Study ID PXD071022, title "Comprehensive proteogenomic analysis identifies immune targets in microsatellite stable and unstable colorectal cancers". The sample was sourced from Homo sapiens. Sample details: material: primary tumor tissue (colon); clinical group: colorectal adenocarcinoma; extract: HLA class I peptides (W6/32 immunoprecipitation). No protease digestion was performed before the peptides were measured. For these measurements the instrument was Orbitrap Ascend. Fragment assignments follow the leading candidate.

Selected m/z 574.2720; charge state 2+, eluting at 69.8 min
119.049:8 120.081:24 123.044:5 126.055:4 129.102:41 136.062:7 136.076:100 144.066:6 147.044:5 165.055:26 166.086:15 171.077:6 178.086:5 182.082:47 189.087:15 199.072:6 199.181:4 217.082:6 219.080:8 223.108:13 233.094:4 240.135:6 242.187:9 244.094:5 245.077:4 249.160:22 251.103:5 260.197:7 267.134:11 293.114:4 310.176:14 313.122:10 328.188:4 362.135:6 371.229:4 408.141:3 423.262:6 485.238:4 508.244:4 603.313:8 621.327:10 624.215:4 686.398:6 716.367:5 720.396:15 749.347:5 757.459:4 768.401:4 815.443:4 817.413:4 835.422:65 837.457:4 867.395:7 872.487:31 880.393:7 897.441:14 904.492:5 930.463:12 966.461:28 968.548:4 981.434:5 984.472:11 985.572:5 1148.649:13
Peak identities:
mz,ion
182.082,y(1)
313.122,y(2)
768.401,y(6)
897.441,y(7)
984.472,y(8)
251.103,b(2)
508.244,b(4)
621.327,b(5)
720.396,b(6)
835.422,b(7)
966.461,b(8)
233.094,b(2)-H2O
362.135,b(3)-H2O
603.313,b(5)-H2O
817.413,b(7)-H2O
223.108,a(2)
189.087,SE-CO internal
199.072,SE-H2O internal
217.082,SE internal
242.187,KI internal
328.188,IVD internal
371.229,EKI internal
136.076,Imm-Y
Best candidate: YSEKIVDMY (99%)
PTMs: none; Calculated mass: 1146.5267 Da; Intensity explained: 51%; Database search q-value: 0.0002; Protein: Myosin-11 (MYH11, P35749); Organism: Homo sapiens; Precursor neutral mass: 1146.529 Da; Order taken from the database: none